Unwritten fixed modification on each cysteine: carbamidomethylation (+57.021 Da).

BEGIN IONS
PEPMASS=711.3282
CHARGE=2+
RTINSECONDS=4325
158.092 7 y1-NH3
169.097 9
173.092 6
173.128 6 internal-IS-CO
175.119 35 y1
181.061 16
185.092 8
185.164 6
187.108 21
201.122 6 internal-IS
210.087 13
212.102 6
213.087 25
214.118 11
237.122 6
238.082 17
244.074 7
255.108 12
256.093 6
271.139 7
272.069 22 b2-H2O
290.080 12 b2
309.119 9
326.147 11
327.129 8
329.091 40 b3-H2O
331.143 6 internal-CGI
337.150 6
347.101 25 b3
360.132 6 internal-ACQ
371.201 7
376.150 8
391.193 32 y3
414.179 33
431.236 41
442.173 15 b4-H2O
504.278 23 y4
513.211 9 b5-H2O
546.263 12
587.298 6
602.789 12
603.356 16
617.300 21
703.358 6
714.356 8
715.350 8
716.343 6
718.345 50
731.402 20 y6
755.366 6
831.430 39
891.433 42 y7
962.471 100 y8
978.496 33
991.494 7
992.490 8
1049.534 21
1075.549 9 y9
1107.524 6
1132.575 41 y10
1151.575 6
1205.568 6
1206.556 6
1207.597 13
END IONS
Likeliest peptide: ECGIACQVISER
Match confidence: 99%
Lower-ranked matches: -
Molecular formula: C56H96N18O21S2; Monoisotopic mass: 1420.6439 Da; Error: -1.4 ppm; Bonds covered: 8 of 11; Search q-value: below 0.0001; Organism: Ruegeria pomeroyi; Measured neutral mass: 1420.642 Da; Order not fixed by the main ion series: E1-C2, Q7-V8, S10-E11
Likely co-fragmented peptide: VNGTAFLTADGQAR (2+, m/z 710.86): b2 214.118, b3 271.139, y4 431.236, y5 546.263, y6 617.300, y7 718.345, y8 831.430, y9 978.496, y10 1049.534, y12 1207.597

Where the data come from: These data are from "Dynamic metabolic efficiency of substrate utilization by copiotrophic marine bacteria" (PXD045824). Species in the dataset: Alteromonas macleodii and Ruegeria pomeroyi DSS-3. Sample details: strain: DSS-3; material: cells; medium: acetate. The proteins underwent trypsin digestion. MS instrument: Orbitrap Fusion.